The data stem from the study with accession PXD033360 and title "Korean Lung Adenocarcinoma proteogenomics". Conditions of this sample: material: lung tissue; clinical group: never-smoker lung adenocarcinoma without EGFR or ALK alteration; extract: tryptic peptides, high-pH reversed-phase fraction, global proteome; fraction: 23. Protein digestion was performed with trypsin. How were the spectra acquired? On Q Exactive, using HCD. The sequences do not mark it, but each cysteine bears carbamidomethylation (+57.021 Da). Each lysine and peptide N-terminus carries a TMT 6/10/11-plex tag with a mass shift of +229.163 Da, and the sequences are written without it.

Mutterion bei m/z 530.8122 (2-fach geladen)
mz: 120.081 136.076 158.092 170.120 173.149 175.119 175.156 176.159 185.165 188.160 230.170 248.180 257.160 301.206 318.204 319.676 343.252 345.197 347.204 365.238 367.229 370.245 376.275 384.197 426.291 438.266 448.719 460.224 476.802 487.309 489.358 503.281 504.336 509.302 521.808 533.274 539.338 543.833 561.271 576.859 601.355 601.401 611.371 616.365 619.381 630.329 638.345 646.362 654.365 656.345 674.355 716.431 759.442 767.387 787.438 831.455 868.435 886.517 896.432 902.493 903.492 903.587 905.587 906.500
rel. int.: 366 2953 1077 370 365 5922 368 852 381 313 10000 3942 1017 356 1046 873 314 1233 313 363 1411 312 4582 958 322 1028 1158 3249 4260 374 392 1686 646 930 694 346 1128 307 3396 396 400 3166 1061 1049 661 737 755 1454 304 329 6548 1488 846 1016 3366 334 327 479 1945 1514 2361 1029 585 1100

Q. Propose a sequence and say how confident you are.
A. DDTLLVR, probability 0.99

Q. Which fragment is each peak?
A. y1 +R = 175.12 | y5 = 601.40 | y5++ = 301.21 | y6 +D = 716.43 | b1 +D = 345.20 | b2 +D = 460.22 | b3 +T = 561.27 | b4 +L = 674.36 | b5 +L = 787.44 | y1-NH3 = 158.09 | y2-NH3 = 257.16 | y3-NH3 = 370.25 | b4-H2O = 656.35 | a3 = 533.27 | a4 = 646.36 | a5 = 759.44 | precursor-H2O++ = 521.81 | intact tag = 230.17

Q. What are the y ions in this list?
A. y1, y5 and y6.